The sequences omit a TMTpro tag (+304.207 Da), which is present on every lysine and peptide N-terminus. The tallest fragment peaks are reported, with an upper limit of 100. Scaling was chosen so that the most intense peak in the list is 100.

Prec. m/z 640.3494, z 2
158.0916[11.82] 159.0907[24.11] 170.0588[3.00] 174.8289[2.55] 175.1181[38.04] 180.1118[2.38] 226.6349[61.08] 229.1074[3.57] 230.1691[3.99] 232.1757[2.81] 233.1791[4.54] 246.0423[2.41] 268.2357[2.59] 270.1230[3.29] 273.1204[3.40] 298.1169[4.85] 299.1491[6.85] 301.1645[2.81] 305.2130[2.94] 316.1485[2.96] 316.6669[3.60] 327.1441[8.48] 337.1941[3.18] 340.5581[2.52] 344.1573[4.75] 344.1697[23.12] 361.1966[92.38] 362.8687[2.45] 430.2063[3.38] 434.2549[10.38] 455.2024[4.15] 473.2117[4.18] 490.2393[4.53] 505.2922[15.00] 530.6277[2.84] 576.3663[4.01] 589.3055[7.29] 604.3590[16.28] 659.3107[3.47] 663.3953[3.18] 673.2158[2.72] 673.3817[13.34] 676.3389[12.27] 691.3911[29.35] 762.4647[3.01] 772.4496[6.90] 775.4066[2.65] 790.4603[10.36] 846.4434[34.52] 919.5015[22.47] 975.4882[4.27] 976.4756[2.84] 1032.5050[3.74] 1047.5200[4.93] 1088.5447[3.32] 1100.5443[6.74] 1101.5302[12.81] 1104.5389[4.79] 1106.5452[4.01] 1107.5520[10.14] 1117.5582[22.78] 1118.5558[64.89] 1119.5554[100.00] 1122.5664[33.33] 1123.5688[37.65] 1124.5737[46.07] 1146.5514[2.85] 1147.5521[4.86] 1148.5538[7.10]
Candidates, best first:
1. EAVSVEWR, probability 99%
Theoretical neutral mass: 1278.6893 Da
Error: -3.9 ppm
Cleavages seen: 7 of 7
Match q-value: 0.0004
Source protein: Obscurin (Obscn, A2AAJ9)
Species: Mus musculus
Stretches of unproven order: none
Annotation: y1-NH3 (158.0916) | Imm-W (159.0907) | y1 (175.1181) | intact tag (305.2130) | int. SVE (316.1485) | y2-NH3 (344.1697) | y2 (361.1966) | b1 (434.2549) | y3-NH3 (473.2117) | y3 (490.2393) | b2 (505.2922) | a3 (576.3663) | y4 (589.3055) | b3 (604.3590) | y5-NH3 (659.3107) | a4 (663.3953) | b4-H2O (673.3817) | y5 (676.3389) | b4 (691.3911) | a5 (762.4647) | b5-H2O (772.4496) | y6 (775.4066) | b5 (790.4603) | y7 (846.4434) | b6 (919.5015)

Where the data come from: Sample from Mus musculus. Conditions of this sample: run type: fraction series; material: soleus muscle; fraction: 54. The sample was digested using trypsin. Instrument = Orbitrap Exploris 480; fragmentation = HCD.